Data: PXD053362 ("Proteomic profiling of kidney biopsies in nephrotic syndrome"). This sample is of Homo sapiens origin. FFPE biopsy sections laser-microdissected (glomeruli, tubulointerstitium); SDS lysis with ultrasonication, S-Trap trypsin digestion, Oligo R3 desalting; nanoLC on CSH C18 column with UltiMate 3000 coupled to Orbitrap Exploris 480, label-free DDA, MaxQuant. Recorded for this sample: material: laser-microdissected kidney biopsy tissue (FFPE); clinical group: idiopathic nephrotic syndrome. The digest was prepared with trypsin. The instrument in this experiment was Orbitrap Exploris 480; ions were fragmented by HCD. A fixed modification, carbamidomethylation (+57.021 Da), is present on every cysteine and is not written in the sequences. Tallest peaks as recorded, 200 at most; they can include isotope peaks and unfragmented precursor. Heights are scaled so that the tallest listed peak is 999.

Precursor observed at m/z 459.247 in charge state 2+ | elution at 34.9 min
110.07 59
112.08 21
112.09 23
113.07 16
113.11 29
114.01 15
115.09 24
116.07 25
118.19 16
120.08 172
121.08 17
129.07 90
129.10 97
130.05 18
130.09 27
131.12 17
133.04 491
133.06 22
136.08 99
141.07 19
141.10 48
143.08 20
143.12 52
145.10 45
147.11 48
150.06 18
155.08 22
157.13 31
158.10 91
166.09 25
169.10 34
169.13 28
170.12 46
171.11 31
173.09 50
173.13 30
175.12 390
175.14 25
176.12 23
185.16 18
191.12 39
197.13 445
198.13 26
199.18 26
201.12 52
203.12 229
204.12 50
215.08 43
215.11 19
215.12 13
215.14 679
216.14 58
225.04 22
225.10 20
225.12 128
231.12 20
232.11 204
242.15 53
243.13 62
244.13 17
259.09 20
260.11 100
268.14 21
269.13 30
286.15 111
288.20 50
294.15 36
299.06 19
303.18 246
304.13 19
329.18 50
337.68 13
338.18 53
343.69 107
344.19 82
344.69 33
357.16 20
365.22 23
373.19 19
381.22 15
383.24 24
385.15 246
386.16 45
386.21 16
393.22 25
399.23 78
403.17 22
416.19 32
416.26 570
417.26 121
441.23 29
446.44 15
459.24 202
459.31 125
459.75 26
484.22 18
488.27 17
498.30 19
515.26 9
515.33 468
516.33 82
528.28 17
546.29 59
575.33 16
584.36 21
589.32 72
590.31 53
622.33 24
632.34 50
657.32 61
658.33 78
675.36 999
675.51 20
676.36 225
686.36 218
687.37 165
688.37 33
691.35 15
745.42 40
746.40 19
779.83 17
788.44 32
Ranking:
  EICVIQR [very strong, 99%]
PTMs: only the fixed ones | Chemical formula: C38H68N12O12S | Calculated monoisotopic mass: 916.4800 Da | Intensity explained: 55% | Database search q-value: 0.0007 | Source protein: Homogentisate 1,2-dioxygenase (HGD, Q93099) | Observed mass: 916.479 Da | Order taken from the database: none
What each peak is: 175.12 y_1; 303.18 y_2; 416.26 y_3; 515.33 y_4; 675.36 y_5; 338.18 y_5++; 788.44 y_6; 243.13 b_2; 286.15 y_2-NH3; 399.23 y_3-NH3; 498.30 y_4-NH3; 658.33 y_5-NH3; 386.21 y_6-NH3++; 225.12 b_2-H2O; 385.15 b_3-H2O; 484.22 b_4-H2O; 215.14 a_2; 232.11 int. CV-CO; 242.15 int. IQ; 260.11 int. CV; 112.09 imm R-NH3; 133.04 imm C(cam); 176.12 y_1 13C; 216.14 a_2 13C; 386.16 b_3-H2O 13C; 516.33 y_4 13C; 676.36 y_5 13C